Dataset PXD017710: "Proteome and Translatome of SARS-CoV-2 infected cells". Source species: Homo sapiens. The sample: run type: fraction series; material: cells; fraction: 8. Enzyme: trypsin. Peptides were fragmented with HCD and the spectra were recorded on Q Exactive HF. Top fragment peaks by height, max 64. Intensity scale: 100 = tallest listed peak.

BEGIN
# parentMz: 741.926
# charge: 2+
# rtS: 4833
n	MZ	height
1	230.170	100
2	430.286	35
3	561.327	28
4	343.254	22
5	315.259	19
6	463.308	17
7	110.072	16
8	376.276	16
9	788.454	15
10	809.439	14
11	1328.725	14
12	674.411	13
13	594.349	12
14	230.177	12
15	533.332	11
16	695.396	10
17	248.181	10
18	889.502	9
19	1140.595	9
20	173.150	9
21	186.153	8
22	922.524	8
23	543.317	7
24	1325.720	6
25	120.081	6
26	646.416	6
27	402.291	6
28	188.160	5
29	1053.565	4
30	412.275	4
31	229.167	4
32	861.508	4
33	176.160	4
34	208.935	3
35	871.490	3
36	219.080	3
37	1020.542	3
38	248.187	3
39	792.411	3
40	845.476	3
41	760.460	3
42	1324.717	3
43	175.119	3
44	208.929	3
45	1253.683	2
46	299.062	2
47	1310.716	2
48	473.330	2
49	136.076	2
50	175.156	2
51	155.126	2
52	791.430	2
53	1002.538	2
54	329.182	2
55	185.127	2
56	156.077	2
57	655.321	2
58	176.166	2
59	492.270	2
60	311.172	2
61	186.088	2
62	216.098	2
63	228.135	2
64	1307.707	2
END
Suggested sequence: (+229.16)-LSMINTMSK(+229.16), probability 99%
Formula: C58[13C]8H117N13[15N]2O18S2; Theoretical neutral mass: 1481.8352 Da; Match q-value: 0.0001; Source protein: Endophilin-A1 (SH3GL2, Q99962); Species: Homo sapiens
Ion assignments: internal-NT (216.10); internal-SM (219.08); internal-IN (228.14); whole tag (230.17); internal-INT-H2O (311.17); a1 (315.26); internal-INT (329.18); b1 (343.25); y1 (376.28); a2 (402.29); b2-H2O (412.28); b2 (430.29); y2 (463.31); a3 (533.33); b3-H2O (543.32); b3 (561.33); y3 (594.35); a4 (646.42); b4 (674.41); y4 (695.40); a5 (760.46); b5 (788.45); y5-H2O (791.43); y5-NH3 (792.41); y5 (809.44); a6 (861.51); b6-H2O (871.49); b6 (889.50); y6 (922.52); b7-H2O (1002.54); b7 (1020.54); y7 (1053.57); y8 (1140.60)